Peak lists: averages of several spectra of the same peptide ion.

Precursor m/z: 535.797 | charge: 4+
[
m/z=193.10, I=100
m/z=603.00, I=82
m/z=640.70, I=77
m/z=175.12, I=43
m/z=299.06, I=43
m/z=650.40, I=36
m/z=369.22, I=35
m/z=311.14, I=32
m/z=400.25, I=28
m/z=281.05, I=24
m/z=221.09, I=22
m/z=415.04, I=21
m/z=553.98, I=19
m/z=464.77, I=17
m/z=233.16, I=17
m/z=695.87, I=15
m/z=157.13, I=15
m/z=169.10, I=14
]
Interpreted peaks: 175.12 is y1, 193.10 is a2, 221.09 is b2, 400.25 is y7++, 464.77 is y8++, 553.98 is y14+++, 603.00 is y15+++, 640.70 is y16+++, 695.87 is y12++
First choice: GYIFLRGEYIEAAVNLRR
Match confidence: highly likely
Next best: none
Modifications: none
Calculated monoisotopic mass: 2139.1589 Da
Source protein: NADH-quinone oxidoreductase subunit F (nuoF, P31979)
Protein positions: 128-145

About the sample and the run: Source organism: Escherichia coli. How were the ions fragmented? By HCD.